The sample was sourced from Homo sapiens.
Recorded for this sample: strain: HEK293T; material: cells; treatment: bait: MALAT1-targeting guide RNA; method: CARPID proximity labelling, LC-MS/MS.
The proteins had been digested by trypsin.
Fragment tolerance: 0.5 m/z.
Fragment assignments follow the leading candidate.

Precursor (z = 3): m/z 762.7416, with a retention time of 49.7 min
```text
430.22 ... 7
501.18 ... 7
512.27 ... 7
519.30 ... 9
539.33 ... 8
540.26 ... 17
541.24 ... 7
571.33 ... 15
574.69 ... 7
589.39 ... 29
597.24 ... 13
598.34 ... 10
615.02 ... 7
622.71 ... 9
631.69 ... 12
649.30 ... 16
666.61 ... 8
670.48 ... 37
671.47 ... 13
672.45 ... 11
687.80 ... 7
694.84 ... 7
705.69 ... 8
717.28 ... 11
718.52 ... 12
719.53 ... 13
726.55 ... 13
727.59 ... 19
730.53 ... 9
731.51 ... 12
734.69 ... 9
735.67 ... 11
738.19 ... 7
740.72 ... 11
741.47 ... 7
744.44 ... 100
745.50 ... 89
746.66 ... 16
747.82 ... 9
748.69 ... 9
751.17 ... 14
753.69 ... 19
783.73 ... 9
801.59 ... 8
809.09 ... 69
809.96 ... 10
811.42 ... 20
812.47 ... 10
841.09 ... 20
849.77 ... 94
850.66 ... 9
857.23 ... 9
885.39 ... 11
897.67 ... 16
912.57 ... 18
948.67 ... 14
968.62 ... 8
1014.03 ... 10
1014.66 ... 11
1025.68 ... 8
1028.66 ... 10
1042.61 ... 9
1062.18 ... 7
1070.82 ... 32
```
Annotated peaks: 571.33 [b5-H2O], 589.39 [b5], 670.48 [y6], 671.47 [y6+i], 783.73 [y7], 809.09 [b14(2+)], 849.77 [y15(2+)], 897.67 [y8], 968.62 [y9], 1014.03 [b18(2+) or y18(2+)], 1025.68 [b9-NH3], 1042.61 [b9], 1070.82 [b19(2+)]
Best hit: LM[+15.9949]QSLPQEVM[+15.9949]EANLPSILLK, 90%
Modified residues: oxidation on M2 and oxidation on M10; Elemental formula: C100H172N24O32S2; Monoisotopic mass: 2285.2011 Da; Error: +0.8 ppm; Matched intensity: 33%; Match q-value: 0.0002; Protein match: Small subunit processome component 20 homolog (UTP20, O75691); Organism: Homo sapiens; Order taken from the database: L1-L5, P6-V9, M10-E11, P15-L19